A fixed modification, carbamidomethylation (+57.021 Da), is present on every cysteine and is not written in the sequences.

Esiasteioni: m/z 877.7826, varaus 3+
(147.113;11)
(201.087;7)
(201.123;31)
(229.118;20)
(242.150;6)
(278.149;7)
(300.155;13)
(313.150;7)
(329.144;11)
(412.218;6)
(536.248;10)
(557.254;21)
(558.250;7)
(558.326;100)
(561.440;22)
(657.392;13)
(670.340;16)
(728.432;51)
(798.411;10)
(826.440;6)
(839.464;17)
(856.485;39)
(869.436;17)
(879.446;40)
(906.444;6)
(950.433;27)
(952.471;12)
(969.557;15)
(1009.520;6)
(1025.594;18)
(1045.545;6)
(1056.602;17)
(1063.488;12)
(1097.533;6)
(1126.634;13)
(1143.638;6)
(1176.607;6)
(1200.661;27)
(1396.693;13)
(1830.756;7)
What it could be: {"DIAQQ[Deamidated]LQATCTSLGSSIQGLPTNVK": "possible, 50%", "DIAQ[Deamidated]QLQATCTSLGSSIQGLPTNVK": "possible, 50%"}
These differ only in where the modification sits.
Ion assignments (first sequence): 147.113 is y1, 201.123 is a2, 229.118 is b2, 242.150 is LQ internal, 300.155 is b3, 313.150 is PTN internal, 329.144 is AQQ[Deamidated] internal, 412.218 is PTNV internal, 557.254 is b5, 558.326 is y5, 670.340 is b6, 728.432 is y7, 798.411 is b7, 839.464 is y8-17, 856.485 is y8, 869.436 is b8, 952.471 is b9-18, 969.557 is y9, 1056.602 is y10, 1143.638 is y11, 1200.661 is y12

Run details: Source organism: Homo sapiens. Sample details: strain: NB4; material: cells; medium: RPMI-1640; method: label-free nanoLC-MS/MS, Q Exactive, Top10 HCD. Protein digestion was performed with trypsin. How were the ions fragmented? By HCD.